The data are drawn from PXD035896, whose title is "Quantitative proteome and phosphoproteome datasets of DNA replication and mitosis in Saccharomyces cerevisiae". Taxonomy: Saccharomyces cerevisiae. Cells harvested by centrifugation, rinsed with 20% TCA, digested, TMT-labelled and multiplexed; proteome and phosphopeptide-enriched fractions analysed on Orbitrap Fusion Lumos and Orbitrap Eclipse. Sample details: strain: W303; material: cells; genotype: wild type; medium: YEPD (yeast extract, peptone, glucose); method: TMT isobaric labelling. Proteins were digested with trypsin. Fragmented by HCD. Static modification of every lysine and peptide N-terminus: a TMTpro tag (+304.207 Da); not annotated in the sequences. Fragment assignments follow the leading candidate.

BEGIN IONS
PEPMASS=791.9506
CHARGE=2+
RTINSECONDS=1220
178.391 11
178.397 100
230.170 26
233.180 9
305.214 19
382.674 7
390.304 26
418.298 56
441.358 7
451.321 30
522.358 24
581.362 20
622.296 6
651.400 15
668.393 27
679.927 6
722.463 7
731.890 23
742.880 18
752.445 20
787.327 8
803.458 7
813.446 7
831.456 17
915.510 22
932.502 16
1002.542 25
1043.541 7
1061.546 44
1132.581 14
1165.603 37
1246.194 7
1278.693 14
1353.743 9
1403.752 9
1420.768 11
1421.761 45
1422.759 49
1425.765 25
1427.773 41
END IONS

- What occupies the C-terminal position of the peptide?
  Lysine, symbol K.

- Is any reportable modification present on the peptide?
  Modifications to report: none.

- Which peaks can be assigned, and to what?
  y1 +K at 451.321 | y2 +A at 522.358 | y3 +E at 651.400 | y4 +T at 752.445 | y5 +Y at 915.510 | y6 +S at 1002.542 | y7 +Y at 1165.603 | b1 +L at 418.298 | b2 +Y at 581.362 | b3 +S at 668.393 | b4 +Y at 831.456 | b5 +T at 932.502 | b6 +E at 1061.546 | b7 +A at 1132.581 | b4-H2O at 813.446 | b6-H2O at 1043.541 | a1 at 390.304 | a4 at 803.458 | tag ion at 305.214

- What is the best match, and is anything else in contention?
  LYSYTEAK
Confidence: high, 99%

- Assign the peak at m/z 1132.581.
  The signal at m/z 1132.581 is annotated b7: the first 7 residues (LYSYTEA), charge 1+.

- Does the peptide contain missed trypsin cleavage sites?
  None were missed.